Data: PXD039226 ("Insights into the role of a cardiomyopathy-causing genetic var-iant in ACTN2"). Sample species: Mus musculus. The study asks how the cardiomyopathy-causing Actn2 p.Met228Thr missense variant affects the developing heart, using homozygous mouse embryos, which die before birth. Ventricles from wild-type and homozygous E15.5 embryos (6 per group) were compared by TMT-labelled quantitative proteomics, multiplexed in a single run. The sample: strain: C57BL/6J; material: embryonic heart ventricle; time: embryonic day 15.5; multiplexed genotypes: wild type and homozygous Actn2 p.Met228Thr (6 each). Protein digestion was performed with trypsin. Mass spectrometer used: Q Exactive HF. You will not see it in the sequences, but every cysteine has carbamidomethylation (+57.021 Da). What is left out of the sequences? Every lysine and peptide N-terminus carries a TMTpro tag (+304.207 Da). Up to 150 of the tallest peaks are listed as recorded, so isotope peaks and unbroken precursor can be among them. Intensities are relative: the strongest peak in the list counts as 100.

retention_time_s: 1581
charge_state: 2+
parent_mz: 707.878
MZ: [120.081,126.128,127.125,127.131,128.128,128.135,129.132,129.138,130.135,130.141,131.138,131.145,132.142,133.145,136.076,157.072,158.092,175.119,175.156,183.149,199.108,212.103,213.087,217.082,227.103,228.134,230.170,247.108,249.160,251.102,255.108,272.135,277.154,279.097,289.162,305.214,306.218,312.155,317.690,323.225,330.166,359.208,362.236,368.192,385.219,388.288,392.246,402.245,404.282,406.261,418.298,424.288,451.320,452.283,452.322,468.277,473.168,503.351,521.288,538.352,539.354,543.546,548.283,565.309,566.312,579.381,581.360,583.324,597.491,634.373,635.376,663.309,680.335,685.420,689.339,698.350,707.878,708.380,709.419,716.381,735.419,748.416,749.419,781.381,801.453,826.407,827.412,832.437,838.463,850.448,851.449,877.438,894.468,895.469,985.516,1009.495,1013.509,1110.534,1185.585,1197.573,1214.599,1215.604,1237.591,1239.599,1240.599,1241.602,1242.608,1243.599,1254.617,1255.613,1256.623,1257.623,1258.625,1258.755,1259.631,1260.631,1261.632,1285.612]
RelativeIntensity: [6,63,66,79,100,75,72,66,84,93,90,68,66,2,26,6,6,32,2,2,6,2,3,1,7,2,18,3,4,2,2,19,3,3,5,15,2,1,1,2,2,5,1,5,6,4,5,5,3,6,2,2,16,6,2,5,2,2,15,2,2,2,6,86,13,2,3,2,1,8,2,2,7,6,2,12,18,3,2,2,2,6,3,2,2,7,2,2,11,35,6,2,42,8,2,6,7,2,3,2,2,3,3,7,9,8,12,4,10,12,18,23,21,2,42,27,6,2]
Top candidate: TDLTDYLNR, probability 99%
Molecular formula: C55[13C]7H100N14[15N]2O21 | Calculated mass: 1413.7424 Da | Intensity explained: 77% | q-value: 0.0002 | Neutral mass: 1413.741 Da | Stretches of unproven order: none
Fragment ions:
- 126.13: reporter ion
- 127.13: reporter ion
- 127.13: reporter ion
- 128.13: reporter ion
- 128.14: reporter ion
- 129.13: reporter ion
- 129.14: reporter ion
- 130.14: reporter ion
- 130.14: reporter ion
- 131.14: reporter ion
- 131.15: reporter ion
- 132.14: reporter ion
- 133.15: reporter ion
- 136.08: immonium Y
- 158.09: y1-NH3
- 175.12: y1
- 217.08: internal TD
- 228.13: internal LN
- 249.16: internal YL-CO
- 251.10: internal DY-CO
- 272.14: y2-NH3
- 277.15: internal YL
- 279.10: internal DY
- 289.16: y2
- 305.21: cleaved tag
- 306.22: cleaved tag M+1
- 312.16: internal DLT-H2O
- 330.17: internal DLT
- 385.22: y3-NH3
- 402.25: y3
- 406.26: b1
- 521.29: b2
- 548.28: y4-NH3
- 565.31: y4
- 566.31: y4 M+1
- 634.37: b3
- 635.38: b3 M+1
- 663.31: y5-NH3
- 680.34: y5
- 707.88: precursor(2+)
- 708.38: precursor(2+) M+1
- 735.42: b4
- 781.38: y6
- 832.44: b5-H2O
- 850.45: b5
- 851.45: b5 M+1
- 877.44: y7-NH3
- 894.47: y7
- 895.47: y7 M+1
- 985.52: a6
- 1009.50: y8
- 1013.51: b6